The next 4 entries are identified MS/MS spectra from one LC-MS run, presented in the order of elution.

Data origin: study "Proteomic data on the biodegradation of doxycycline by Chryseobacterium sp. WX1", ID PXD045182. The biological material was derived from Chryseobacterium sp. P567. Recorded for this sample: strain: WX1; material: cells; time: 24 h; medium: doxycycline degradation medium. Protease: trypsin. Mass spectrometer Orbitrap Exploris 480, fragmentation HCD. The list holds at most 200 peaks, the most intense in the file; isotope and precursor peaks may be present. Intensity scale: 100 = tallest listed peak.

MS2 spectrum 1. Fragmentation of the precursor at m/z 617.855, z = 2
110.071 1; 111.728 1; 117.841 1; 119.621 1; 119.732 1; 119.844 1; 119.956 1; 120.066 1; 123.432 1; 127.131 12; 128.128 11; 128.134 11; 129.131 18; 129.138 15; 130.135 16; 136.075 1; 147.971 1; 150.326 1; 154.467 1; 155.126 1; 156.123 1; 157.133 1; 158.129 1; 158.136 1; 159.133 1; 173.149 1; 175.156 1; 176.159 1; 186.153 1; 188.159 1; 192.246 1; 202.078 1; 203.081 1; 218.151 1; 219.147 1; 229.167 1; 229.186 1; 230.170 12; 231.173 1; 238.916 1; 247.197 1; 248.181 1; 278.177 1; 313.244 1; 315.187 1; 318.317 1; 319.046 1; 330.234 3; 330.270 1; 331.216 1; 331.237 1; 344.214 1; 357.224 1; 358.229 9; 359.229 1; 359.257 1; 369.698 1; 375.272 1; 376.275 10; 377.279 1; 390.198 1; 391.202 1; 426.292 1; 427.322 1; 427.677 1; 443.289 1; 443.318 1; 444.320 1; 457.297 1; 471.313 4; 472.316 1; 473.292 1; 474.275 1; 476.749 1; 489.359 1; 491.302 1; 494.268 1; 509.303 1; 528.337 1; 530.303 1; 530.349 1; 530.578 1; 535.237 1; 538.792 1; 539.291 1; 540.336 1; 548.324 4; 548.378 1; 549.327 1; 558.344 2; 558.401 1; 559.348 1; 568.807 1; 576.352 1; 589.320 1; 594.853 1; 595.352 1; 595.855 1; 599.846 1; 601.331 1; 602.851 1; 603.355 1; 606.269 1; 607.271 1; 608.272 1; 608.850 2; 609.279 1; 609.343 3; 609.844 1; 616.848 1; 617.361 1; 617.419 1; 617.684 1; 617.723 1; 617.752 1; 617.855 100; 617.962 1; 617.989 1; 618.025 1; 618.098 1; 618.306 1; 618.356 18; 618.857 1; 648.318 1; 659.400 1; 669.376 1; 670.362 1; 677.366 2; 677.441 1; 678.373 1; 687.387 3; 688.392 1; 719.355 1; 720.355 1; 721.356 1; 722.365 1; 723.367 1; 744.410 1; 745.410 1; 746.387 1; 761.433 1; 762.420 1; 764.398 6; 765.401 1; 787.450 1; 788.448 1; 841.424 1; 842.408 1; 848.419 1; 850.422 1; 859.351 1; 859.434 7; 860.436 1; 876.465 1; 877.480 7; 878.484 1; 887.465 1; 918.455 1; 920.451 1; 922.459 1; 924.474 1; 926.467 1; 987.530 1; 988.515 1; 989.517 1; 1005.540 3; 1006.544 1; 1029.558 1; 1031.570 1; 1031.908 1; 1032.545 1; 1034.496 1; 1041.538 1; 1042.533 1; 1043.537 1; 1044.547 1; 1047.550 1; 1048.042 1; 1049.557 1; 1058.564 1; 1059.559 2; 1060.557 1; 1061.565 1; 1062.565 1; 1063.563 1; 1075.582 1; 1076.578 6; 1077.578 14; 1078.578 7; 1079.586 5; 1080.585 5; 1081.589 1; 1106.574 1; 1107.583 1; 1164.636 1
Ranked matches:
  (tmt)-QLSEGDK(tmt), 95%
Elemental formula: C47[13C]8H93N11[15N]2O18 | Cleavages seen: 6 of 6 | Precursor neutral mass: 1233.695 Da
Marked peaks: 127.131 is reporter ion; 128.128 is reporter ion; 128.134 is reporter ion; 129.131 is reporter ion; 129.138 is reporter ion; 130.135 is reporter ion; 230.170 is intact tag; 231.173 is intact tag isotope; 330.234 is a1+; 331.237 is a1+ isotope; 358.229 is b1+; 359.229 is b1+ isotope; 376.275 is y1+; 377.279 is y1+ isotope; 443.318 is a2+; 444.320 is a2+ isotope; 471.313 is b2+; 472.316 is b2+ isotope; 473.292 is y2-H2O+; 474.275 is y2-NH3+; 491.302 is y2+; 530.349 is a3+; 540.336 is b3-H2O+; 548.324 is y3+; 549.327 is y3+ isotope; 558.344 is b3+; 559.348 is b3+ isotope; 608.850 is precursor-H2O++; 609.343 is precursor-NH3++; 609.844 is precursor-NH3++ isotope; 617.855 is precursor++; 669.376 is b4-H2O+; 670.362 is b4-NH3+; 677.366 is y4+; 678.373 is y4+ isotope; 687.387 is b4+; 688.392 is b4+ isotope; 744.410 is b5+; 745.410 is b5+ isotope; 746.387 is y5-H2O+; 764.398 is y5+; 765.401 is y5+ isotope; 841.424 is b6-H2O+; 842.408 is b6-NH3+; 859.434 is b6+; 860.436 is b6+ isotope; 877.480 is y6+; 878.484 is y6+ isotope

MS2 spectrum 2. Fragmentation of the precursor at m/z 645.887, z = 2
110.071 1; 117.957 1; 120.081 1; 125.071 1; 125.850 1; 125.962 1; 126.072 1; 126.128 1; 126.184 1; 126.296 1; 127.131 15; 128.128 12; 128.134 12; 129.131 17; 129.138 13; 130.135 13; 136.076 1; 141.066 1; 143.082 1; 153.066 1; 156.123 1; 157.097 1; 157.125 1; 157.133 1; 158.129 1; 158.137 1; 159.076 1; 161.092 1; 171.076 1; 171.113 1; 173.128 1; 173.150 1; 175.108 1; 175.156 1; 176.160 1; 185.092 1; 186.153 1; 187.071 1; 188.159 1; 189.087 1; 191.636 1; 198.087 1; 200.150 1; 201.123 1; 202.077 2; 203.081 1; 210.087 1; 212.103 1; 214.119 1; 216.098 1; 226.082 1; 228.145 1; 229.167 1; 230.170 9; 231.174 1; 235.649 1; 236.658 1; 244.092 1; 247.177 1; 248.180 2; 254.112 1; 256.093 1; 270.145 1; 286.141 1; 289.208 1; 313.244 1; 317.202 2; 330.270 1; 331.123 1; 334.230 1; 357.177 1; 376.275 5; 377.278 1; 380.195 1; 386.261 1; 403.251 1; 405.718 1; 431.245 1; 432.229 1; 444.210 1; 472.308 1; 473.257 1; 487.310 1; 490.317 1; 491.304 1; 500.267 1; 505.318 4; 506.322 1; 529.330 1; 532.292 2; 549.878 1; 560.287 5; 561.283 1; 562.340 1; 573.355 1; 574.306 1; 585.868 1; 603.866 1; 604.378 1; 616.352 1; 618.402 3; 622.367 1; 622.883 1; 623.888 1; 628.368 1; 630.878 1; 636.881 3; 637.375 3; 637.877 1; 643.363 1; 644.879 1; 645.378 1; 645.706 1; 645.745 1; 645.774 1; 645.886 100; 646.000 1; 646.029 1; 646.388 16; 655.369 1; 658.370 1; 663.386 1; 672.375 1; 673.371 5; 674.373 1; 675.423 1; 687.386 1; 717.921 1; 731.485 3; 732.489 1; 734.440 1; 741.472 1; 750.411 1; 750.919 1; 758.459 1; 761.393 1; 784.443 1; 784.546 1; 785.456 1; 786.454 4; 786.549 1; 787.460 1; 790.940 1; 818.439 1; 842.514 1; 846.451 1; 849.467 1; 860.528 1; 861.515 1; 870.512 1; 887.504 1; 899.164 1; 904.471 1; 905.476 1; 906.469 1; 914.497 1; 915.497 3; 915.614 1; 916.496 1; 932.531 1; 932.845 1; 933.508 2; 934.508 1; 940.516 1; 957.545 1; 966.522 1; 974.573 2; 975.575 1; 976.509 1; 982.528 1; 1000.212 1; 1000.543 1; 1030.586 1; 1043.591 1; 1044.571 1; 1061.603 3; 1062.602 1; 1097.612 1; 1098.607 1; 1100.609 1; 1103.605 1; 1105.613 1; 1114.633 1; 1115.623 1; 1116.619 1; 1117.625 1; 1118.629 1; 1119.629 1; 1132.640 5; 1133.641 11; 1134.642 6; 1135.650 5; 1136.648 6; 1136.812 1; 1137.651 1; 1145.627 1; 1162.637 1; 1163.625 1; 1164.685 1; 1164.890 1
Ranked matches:
  (tmt)-SNELIEK(tmt), 90%
Elemental formula: C51[13C]8H101N11[15N]2O18 | Cleavages seen: 6 of 6 | Precursor neutral mass: 1289.759 Da
Marked peaks: 126.128 is reporter ion; 127.131 is reporter ion; 128.128 is reporter ion; 128.134 is reporter ion; 129.131 is reporter ion; 129.138 is reporter ion; 130.135 is reporter ion; 216.098 is int(NE-CO); 226.082 is int(NE-H2O); 230.170 is intact tag; 231.174 is intact tag isotope; 244.092 is int(NE); 289.208 is a1+; 317.202 is b1+; 357.177 is int(NEL); 376.275 is y1+; 377.278 is y1+ isotope; 403.251 is a2+; 431.245 is b2+; 487.310 is y2-H2O+; 505.318 is y2+; 506.322 is y2+ isotope; 532.292 is a3+; 560.287 is b3+; 618.402 is y3+; 636.881 is precursor-H2O++; 637.375 is precursor-NH3++; 637.877 is precursor-NH3++ isotope; 645.378 is a4+; 645.886 is precursor++; 646.388 is precursor++ isotope; 673.371 is b4+; 674.373 is b4+ isotope; 731.485 is y4+; 732.489 is y4+ isotope; 758.459 is a5+; 786.454 is b5+; 787.460 is b5+ isotope; 842.514 is y5-H2O+; 860.528 is y5+; 887.504 is a6+; 915.497 is b6+; 916.496 is b6+ isotope; 957.545 is y6-NH3+; 974.573 is y6+; 975.575 is y6+ isotope

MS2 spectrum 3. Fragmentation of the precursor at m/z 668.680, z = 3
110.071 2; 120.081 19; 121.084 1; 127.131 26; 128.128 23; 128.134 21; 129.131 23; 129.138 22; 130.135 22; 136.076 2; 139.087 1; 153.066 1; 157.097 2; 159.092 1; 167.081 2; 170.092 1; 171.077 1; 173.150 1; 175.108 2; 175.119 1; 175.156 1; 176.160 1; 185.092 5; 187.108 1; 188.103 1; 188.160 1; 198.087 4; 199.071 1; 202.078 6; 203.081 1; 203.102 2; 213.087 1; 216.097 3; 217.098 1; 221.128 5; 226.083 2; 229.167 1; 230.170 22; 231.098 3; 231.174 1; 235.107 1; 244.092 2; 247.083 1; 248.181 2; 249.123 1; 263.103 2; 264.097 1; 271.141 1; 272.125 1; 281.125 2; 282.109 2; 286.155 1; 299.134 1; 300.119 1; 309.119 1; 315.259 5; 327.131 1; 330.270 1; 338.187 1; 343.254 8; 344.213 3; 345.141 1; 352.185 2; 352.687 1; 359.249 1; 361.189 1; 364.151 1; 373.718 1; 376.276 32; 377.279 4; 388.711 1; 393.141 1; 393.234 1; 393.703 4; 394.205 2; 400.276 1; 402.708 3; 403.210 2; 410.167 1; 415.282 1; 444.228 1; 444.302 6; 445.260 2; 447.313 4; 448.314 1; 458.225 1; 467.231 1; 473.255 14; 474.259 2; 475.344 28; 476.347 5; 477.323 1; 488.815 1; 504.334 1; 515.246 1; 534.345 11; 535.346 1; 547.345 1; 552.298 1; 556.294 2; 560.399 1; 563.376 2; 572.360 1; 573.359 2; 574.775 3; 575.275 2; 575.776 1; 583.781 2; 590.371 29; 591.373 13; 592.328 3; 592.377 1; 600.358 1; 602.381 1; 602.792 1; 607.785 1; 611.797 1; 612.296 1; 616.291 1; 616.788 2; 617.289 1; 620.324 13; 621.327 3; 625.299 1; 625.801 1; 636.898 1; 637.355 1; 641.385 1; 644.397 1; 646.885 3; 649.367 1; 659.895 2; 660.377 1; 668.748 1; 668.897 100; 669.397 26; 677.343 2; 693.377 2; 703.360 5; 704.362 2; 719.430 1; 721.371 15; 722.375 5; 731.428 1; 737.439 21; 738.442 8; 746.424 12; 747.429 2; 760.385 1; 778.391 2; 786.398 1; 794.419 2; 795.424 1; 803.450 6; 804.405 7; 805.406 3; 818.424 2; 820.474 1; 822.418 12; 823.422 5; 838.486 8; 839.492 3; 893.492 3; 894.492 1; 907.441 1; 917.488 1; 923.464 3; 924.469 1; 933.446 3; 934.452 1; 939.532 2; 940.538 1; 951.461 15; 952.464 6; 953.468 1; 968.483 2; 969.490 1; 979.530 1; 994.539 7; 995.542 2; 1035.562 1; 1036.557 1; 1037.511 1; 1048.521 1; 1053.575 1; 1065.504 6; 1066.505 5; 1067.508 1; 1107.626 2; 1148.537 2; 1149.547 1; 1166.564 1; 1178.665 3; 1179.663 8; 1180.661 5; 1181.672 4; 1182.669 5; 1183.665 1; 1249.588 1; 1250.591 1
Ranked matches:
  (tmt)-NEFTTENTTFDVK(tmt), 99%
Elemental formula: C83[13C]8H140N18[15N]2O30 | Cleavages seen: 12 of 12 | Precursor neutral mass: 2003.018 Da
Marked peaks: 120.081 is imm. F; 121.084 is imm. F isotope; 127.131 is reporter ion; 128.128 is reporter ion; 128.134 is reporter ion; 129.131 is reporter ion; 129.138 is reporter ion; 130.135 is reporter ion; 175.108 is int(TT-CO); 185.092 is int(TT-H2O); 188.103 is int(NT-CO); 198.087 is int(NT-H2O); 203.102 is int(TT); 213.087 is int(TE-H2O); 216.097 is int(NT); 217.098 is int(NT) isotope; 221.128 is int(FT-CO); 226.083 is int(EN-H2O); 230.170 is intact tag; 231.098 is int(TE); 231.174 is intact tag isotope; 235.107 is int(FD-CO); 244.092 is int(EN); 249.123 is int(FT); 263.103 is int(FD); 327.131 is int(TEN-H2O); 344.213 is b1+; 345.141 is int(TEN); 359.249 is y1-NH3+; 364.151 is int(TFD); 376.276 is y1+; 377.279 is y1+ isotope; 445.260 is a2+; 473.255 is b2+; 474.259 is b2+ isotope; 475.344 is y2+; 476.347 is y2+ isotope; 572.360 is y3-H2O+; 590.371 is y3+; 591.373 is y3+ isotope; 592.328 is a3+; 592.377 is y3+ 2nd isotope; 620.324 is b3+; 621.327 is b3+ isotope; 693.377 is a4+; 703.360 is b4-H2O+; 704.362 is b4-H2O+ isotope; 719.430 is y4-H2O+; 721.371 is b4+; 722.375 is b4+ isotope; 737.439 is y4+; 738.442 is y4+ isotope; 794.419 is a5+; 795.424 is a5+ isotope; 804.405 is b5-H2O+; 805.406 is b5-H2O+ isotope; 820.474 is y5-H2O+; 822.418 is b5+; 823.422 is b5+ isotope; 838.486 is y5+; 839.492 is y5+ isotope; 923.464 is a6+; 924.469 is a6+ isotope; 933.446 is b6-H2O+; 934.452 is b6-H2O+ isotope; 939.532 is y6+; 940.538 is y6+ isotope; 951.461 is b6+; 952.464 is b6+ isotope; 953.468 is b6+ 2nd isotope; 1035.562 is y7-H2O+; 1036.557 is y7-NH3+; 1037.511 is a7+; 1053.575 is y7+; 1065.504 is b7+; 1066.505 is b7+ isotope; 1067.508 is b7+ 2nd isotope; 1148.537 is b8-H2O+; 1149.547 is b8-H2O+ isotope; 1249.588 is b9-H2O+; 1250.591 is b9-H2O+ isotope

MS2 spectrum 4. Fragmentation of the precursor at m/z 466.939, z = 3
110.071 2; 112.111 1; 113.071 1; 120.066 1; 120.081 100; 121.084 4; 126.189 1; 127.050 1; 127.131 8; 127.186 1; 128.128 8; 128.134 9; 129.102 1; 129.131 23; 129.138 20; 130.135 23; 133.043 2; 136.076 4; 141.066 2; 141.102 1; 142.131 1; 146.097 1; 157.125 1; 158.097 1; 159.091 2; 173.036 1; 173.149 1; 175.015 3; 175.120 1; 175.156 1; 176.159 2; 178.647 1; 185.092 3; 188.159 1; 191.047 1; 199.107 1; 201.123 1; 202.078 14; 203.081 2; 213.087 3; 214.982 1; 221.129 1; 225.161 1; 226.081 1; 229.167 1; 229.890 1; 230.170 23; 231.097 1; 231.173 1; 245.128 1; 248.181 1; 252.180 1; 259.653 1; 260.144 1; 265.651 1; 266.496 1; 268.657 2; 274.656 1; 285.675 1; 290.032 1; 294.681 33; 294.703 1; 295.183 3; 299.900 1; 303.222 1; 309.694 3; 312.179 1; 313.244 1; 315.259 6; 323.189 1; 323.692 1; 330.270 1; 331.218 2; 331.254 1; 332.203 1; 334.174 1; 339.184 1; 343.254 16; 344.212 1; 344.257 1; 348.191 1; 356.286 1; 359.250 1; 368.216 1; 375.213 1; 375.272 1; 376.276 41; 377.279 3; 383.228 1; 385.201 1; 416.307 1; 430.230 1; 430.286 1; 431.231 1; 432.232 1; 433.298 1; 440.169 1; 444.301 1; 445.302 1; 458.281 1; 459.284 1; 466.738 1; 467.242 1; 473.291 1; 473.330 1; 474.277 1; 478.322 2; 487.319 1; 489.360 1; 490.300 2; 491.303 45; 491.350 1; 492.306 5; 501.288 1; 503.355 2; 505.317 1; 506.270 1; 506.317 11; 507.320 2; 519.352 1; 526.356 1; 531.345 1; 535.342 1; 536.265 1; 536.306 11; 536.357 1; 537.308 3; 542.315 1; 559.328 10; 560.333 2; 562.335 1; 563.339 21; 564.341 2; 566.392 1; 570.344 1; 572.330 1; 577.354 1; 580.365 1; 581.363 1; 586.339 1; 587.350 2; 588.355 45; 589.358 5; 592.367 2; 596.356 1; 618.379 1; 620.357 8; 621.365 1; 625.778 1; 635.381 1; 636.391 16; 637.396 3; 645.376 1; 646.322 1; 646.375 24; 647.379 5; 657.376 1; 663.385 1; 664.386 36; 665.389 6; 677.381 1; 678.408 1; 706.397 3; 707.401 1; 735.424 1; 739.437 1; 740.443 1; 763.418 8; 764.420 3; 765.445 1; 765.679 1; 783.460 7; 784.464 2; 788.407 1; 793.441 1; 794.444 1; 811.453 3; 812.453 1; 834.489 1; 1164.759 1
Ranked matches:
  (tmt)-LYGTFPDK(tmt), 95%
Elemental formula: C61[13C]8H105N11[15N]2O17 | Cleavages seen: 7 of 7 | Precursor neutral mass: 1397.795 Da
Marked peaks: 120.081 is imm. F; 121.084 is imm. F isotope; 127.131 is reporter ion; 128.128 is reporter ion; 128.134 is reporter ion; 129.131 is reporter ion; 129.138 is reporter ion; 130.135 is reporter ion; 136.076 is imm. Y; 185.092 is int(PD-CO); 213.087 is int(PD); 230.170 is intact tag; 231.173 is intact tag isotope; 245.128 is int(FP); 285.675 is y3-H2O++; 294.681 is y3++; 295.183 is y3++ isotope; 315.259 is a1+; 343.254 is b1+; 344.257 is b1+ isotope; 359.250 is y1-NH3+; 368.216 is y4++; 376.276 is y1+; 377.279 is y1+ isotope; 473.291 is y2-H2O+; 474.277 is y2-NH3+; 478.322 is a2+; 491.303 is y2+; 492.306 is y2+ isotope; 506.317 is b2+; 507.320 is b2+ isotope; 535.342 is a3+; 563.339 is b3+; 564.341 is b3+ isotope; 570.344 is y3-H2O+; 588.355 is y3+; 589.358 is y3+ isotope; 636.391 is a4+; 637.396 is a4+ isotope; 646.375 is b4-H2O+; 647.379 is b4-H2O+ isotope; 664.386 is b4+; 665.389 is b4+ isotope; 735.424 is y4+; 783.460 is a5+; 784.464 is a5+ isotope; 793.441 is b5-H2O+; 794.444 is b5-H2O+ isotope; 811.453 is b5+; 812.453 is b5+ isotope